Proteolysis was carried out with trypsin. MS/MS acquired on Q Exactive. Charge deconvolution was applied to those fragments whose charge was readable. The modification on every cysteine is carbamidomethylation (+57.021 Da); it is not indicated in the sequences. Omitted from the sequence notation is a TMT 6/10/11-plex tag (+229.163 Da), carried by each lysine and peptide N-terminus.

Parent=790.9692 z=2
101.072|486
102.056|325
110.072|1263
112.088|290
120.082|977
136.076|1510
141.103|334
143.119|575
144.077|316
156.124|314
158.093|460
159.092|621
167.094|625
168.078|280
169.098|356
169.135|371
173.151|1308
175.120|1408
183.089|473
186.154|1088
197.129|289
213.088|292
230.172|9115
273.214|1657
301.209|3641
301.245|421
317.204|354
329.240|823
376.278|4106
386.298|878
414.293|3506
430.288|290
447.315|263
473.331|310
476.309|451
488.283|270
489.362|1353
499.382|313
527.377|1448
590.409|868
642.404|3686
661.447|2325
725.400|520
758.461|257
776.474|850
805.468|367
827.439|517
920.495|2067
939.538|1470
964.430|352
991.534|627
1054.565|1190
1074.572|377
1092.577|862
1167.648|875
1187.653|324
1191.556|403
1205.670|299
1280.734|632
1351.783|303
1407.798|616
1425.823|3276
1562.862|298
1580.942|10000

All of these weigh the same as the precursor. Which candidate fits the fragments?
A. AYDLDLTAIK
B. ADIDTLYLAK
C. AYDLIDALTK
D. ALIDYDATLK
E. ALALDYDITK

D fits best.

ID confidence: 99%
What each peak is: 136.076 = Imm-Y, 230.172 = whole tag, 273.214 = a1, 301.209 = b1, 376.278 = y1, 386.298 = a2, 414.293 = b2, 489.362 = y2, 499.382 = a3, 527.377 = b3, 590.409 = y3, 642.404 = b4, 661.447 = y4, 758.461 = y5-H2O, 776.474 = y5, 805.468 = b5, 920.495 = b6, 939.538 = y6, 991.534 = b7, 1054.565 = y7, 1074.572 = b8-H2O, 1092.577 = b8, 1167.648 = y8, 1187.653 = b9-H2O, 1205.670 = b9, 1280.734 = y9, 1580.942 = p